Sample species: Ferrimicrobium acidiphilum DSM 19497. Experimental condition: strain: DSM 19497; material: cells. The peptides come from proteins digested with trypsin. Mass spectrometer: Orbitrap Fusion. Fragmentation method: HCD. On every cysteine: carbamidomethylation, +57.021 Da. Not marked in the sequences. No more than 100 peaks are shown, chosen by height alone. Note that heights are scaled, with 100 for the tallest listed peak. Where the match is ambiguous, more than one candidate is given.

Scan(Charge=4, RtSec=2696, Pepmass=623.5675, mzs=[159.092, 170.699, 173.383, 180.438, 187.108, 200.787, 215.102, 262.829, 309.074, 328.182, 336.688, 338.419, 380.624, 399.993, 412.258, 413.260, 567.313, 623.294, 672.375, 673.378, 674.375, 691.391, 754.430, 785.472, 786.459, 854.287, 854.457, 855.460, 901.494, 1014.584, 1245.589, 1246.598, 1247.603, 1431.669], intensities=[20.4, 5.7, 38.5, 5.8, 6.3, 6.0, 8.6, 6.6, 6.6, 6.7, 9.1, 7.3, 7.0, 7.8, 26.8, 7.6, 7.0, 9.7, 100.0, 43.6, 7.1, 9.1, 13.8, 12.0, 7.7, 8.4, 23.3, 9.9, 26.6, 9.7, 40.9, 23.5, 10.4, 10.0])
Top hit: VAQHAIAYFEDWFQIPYPAPK - 90%
Elemental formula: C122H167N27O30; Monoisotopic mass: 2490.2372 Da; Error: +1.5 ppm; Bond coverage: 7 of 20; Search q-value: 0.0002; From protein: Aminopeptidase (pepN, A0A0D8FXE1); Order not shown by the fragments: V1-A7, F9-D11, F13-Q14, P16-Y17, P18-K21
Assignments: 672.375 (y6) | 673.378 (y6 isotope) | 1245.589 (b11) | 412.258 (y4) | 1246.598 (b11 isotope) | 854.457 (b8) | 159.092 (immonium W) | 785.472 (y7) | 1247.603 (b11 2nd isotope) | 1431.669 (b12) | 855.460 (b8 isotope) | 691.391 (b7) | 336.688 (y6++) | 413.260 (y4 isotope) | 328.182 (y6-NH3++)